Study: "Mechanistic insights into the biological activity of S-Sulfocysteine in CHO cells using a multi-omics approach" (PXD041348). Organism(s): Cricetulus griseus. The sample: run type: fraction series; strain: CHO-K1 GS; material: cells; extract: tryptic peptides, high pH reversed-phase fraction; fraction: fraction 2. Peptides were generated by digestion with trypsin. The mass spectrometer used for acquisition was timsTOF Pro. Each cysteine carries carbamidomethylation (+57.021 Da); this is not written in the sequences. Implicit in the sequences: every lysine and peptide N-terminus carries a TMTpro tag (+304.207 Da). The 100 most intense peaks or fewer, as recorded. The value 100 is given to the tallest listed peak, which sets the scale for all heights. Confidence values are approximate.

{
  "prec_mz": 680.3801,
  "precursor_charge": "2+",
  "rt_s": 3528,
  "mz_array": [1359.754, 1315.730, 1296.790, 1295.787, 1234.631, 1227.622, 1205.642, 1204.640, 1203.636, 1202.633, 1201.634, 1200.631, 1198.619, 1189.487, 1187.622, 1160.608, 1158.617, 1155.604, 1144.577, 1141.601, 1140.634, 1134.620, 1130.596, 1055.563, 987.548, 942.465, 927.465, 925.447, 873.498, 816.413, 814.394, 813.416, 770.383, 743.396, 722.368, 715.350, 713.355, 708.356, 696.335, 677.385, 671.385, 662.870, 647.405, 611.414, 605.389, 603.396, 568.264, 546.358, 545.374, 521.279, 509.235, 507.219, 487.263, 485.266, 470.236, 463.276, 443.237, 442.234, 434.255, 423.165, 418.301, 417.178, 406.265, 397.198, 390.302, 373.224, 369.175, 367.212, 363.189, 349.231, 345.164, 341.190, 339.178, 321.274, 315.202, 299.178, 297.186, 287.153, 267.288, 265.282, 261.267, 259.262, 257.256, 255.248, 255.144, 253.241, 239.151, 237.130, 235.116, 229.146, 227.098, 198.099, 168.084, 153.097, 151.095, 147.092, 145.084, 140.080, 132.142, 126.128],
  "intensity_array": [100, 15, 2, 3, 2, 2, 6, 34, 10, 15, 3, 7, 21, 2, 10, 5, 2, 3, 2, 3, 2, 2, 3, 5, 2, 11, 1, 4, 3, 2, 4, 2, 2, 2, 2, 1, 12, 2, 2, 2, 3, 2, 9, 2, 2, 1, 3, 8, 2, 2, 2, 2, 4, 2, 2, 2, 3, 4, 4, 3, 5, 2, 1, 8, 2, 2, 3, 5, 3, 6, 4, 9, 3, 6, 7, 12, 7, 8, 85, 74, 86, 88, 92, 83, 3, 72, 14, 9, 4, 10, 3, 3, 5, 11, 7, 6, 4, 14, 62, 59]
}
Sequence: IQTPENTPR, 90%
Mods: only the fixed ones
Formula: C52[13C]7H99N15[15N]2O19
Explained intensity: 24%
Cleavages seen: 5 of 8
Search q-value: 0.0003
Observed mass: 1358.746 Da
Residues the ladder does not order: P4-E5, T7-R9
Marked peaks:
- 1359.754: precursor
- 132.142: reporter
- 126.128: reporter
- 713.355: y6
- 942.465: y8
- 647.405: b3
- 546.358: b2
- 418.301: b1
- 487.263: y4
- 814.394: y7
- 925.447: y8-NH3
- 873.498: b5
- 255.144: y2-NH3
- 671.385: precursor-H2O²⁺
- 987.548: b6
- 470.236: y4-NH3
- 373.224: y3
- 390.302: a1
- 696.335: y6-NH3